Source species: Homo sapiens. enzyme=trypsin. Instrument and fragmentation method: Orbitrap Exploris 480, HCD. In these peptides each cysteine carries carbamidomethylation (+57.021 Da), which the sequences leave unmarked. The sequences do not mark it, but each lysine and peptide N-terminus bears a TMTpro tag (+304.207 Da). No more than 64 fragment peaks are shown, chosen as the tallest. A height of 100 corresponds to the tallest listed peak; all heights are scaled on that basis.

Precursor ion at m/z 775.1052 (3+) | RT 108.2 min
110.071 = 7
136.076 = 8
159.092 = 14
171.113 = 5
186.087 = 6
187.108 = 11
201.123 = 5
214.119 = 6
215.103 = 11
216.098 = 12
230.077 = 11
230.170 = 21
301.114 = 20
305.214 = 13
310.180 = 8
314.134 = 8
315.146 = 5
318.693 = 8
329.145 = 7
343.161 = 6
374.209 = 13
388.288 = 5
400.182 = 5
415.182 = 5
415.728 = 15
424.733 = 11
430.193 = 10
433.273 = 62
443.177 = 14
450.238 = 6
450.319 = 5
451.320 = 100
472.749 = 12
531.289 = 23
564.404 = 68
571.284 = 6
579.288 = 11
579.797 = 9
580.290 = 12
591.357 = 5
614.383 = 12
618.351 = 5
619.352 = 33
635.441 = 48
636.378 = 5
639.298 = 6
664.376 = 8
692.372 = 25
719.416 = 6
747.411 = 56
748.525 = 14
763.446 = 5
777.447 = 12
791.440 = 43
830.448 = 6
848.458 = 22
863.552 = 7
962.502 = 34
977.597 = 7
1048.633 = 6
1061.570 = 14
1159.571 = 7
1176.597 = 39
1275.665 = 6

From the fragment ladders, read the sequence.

The precursor at m/z 775.1052, charge 3+, has a neutral mass of 2322.294 Da.

With water plus a proton (19.018) as the starting point, the y ladder from the C-terminus reads:
y1 451.320: +432.302 = K(+304.21)
y2 564.404: +113.084 = L/I
y3 635.441: +71.037 = A
y4 748.525: +113.084 = L/I
y5 863.552: +115.027 = D
y6 977.597: +114.045 = N
y7 1048.633: +71.036 = A
Interval from the last y ion to the full peptide (MH+): 1274.67 = residues left unassigned

b series | from N-terminus | start H+ (1.007):
b1 433.273: +432.266 = Q with the terminal +304.21
b2 619.352: +186.079 = W
b3 747.411: +128.059 = Q
b4 848.458: +101.047 = T
b5 962.502: +114.044 = N
b6 1061.570: +99.068 = V
b7 1176.597: +115.027 = D
b8 1275.665: +99.068 = V

matched_peptide = QWQTNVDVANDLALK; calculated_mass = 2322.283 Da. Note that the steps do not separate L from I.

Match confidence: 0.99
Ions assigned: 451.320 (y_1); 564.404 (y_2); 635.441 (y_3); 748.525 (y_4); 863.552 (y_5); 977.597 (y_6); 1048.633 (y_7); 433.273 (b_1); 619.352 (b_2); 747.411 (b_3); 848.458 (b_4); 962.502 (b_5); 1061.570 (b_6); 1176.597 (b_7); 1275.665 (b_8); 830.448 (b_4-H2O); 1159.571 (b_7-NH3); 591.357 (a_2); 719.416 (a_3); 171.113 (int VA); 186.087 (int AN); 187.108 (int VD-CO); 214.119 (int NV); 215.103 (int VD); 216.098 (int TN); 230.077 (int ND); 301.114 (int AND); 315.146 (int WQ); 329.145 (int NVD); 343.161 (int NDL); 400.182 (int DVAN); 430.193 (int TNVD); 159.092 (Imm-W); 305.214 (whole tag)